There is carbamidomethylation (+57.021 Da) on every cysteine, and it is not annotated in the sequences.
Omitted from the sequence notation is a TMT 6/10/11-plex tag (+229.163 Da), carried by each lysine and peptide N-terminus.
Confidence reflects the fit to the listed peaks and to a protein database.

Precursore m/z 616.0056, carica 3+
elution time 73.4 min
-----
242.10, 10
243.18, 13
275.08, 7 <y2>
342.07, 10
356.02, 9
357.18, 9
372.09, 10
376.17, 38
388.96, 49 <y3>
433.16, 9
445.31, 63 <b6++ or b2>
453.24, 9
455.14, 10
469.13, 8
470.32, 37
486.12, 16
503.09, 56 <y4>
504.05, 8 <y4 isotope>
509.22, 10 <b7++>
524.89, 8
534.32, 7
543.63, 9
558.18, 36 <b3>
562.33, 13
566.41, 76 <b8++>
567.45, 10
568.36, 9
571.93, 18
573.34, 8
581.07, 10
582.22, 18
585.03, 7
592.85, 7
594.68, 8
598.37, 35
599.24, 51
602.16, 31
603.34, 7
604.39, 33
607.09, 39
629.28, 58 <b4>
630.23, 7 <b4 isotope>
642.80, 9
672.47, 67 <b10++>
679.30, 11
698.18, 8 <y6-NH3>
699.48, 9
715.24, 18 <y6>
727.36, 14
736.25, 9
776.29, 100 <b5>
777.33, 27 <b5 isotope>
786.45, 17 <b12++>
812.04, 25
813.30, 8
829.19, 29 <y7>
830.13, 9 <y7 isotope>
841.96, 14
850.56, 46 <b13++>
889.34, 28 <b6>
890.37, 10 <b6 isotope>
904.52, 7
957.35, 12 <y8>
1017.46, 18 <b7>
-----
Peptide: TNIAFLQNVLNNQQ (0.99)
PTMs: only the fixed ones
Chemical formula: C78[13C]4H133N22[15N]O25
Calculated monoisotopic mass: 1844.9948 Da
Intensity explained: 55%
Protein match: Pyruvate carboxylase, mitochondrial (PC, P11498)
Specificity: one end was not made by the enzyme
Order not shown by the fragments: T1-I3, V9-L10

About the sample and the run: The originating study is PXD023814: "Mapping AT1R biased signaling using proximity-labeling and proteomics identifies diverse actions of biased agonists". The sample analysed here came from Homo sapiens. Experimental condition: material: cells (streptavidin-enriched proximity-labeled proteins); genotype: doxycycline-inducible AT1R-APEX overexpression; extract: biotin-streptavidin enrichment; method: TMT multiplexed labeling, Orbitrap. enzyme=trypsin. Fragmentation technique: CID. The fragment scans are low resolution (about ±0.5 m/z).